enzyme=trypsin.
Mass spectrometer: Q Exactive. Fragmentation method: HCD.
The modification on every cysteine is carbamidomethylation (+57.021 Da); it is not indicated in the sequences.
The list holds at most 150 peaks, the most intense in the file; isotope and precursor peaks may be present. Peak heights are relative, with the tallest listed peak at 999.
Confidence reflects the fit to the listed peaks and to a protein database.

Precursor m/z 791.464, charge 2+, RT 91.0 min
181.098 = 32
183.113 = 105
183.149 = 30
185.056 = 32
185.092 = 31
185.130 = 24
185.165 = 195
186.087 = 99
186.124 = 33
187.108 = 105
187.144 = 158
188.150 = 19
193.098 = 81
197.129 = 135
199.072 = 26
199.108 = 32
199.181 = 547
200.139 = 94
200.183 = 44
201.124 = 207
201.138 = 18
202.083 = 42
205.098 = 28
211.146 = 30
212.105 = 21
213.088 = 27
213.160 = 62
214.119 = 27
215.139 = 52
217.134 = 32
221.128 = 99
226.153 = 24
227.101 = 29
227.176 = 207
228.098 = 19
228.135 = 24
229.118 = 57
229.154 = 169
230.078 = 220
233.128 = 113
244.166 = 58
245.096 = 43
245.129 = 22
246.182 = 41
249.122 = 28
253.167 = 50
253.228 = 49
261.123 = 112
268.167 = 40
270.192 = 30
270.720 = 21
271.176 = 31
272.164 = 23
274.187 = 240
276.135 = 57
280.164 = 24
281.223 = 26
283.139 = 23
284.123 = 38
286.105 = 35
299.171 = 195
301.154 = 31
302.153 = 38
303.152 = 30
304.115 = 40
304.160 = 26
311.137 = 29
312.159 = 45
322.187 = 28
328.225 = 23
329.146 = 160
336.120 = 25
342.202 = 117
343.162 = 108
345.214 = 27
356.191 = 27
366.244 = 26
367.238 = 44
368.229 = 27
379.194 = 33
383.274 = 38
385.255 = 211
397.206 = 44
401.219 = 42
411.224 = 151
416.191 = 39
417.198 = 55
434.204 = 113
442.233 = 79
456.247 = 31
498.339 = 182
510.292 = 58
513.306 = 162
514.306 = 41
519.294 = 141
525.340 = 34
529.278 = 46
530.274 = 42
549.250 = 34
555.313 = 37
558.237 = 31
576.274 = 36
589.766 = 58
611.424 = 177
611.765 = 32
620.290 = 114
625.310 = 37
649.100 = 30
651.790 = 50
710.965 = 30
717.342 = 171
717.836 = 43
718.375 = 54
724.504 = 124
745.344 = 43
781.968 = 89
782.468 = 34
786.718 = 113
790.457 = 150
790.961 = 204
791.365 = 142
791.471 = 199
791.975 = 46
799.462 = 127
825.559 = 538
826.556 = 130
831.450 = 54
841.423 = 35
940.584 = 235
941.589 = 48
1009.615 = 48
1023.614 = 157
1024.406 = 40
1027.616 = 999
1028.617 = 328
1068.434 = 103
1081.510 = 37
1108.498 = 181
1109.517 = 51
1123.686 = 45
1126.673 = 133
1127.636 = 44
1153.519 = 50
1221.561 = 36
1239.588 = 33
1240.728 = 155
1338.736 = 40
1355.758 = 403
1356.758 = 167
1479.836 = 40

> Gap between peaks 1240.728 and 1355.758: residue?
The spacing of 115.030 matches aspartate (D), whose residue mass is 115.027.

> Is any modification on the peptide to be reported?
No reportable modification.

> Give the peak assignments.
internal-NV-CO 186.124 | internal-VS 187.108 | internal-TL-CO 187.144 | internal-TL-H2O 197.129 | a(2) 199.181 | a(2) isotope 200.183 | internal-ID-CO 201.124 | internal-DN-CO 202.083 | y(2)-H2O 211.146 | internal-NV 214.119 | internal-TL 215.139 | b(2) 227.176 | internal-ID 229.118 | y(2) 229.154 | internal-DN 230.078 | internal-LR 270.192 | internal-SDT-H2O 286.105 | internal-SDT 304.115 | internal-TLI 328.225 | internal-DNV 329.146 | b(3) 342.202 | internal-IDN 343.162 | y(3)-NH3 368.229 | internal-ILR 383.274 | y(3) 385.255 | internal-SDTL 417.198 | internal-IDNV 442.233 | b(4) 456.247 | y(4) 498.339 | b(5) 555.313 | y(5) 611.424 | y(6) 724.504 | y(7) 825.559 | y(7) isotope 826.556 | y(8) 940.584 | y(8) isotope 941.589 | y(9)-H2O 1009.615 | y(9) 1027.616 | y(9) isotope 1028.617 | y(10) 1126.673 | y(11) 1240.728 | y(12)-NH3 1338.736 | y(12) 1355.758 | y(12) isotope 1356.758

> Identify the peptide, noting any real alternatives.
LIDNVSDTLILRPL
Certainty: very high, 99%

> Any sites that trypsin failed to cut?
Missed cleavages: none.